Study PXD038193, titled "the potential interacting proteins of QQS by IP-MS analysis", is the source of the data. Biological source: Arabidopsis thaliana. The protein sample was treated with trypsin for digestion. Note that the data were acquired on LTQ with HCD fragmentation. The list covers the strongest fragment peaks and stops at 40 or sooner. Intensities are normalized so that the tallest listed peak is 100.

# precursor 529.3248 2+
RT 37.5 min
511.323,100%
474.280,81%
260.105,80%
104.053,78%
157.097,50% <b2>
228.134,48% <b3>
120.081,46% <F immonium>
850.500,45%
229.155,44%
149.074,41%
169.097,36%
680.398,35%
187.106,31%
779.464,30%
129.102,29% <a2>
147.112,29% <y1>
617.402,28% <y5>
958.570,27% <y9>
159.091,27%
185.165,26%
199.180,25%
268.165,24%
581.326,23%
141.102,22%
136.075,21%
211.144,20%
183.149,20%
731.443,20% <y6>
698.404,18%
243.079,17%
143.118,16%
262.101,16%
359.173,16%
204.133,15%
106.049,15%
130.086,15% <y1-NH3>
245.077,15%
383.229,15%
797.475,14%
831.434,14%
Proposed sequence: VGAVNPILFK
Estimated probability: 99%
PTMs: none
Calculated monoisotopic mass: 1056.6332 Da
Precursor mass error: +1.8 ppm
Bonds covered: 6 of 9
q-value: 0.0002
Observed mass: 1056.635 Da
Order not fixed by the main ion series: P6-F9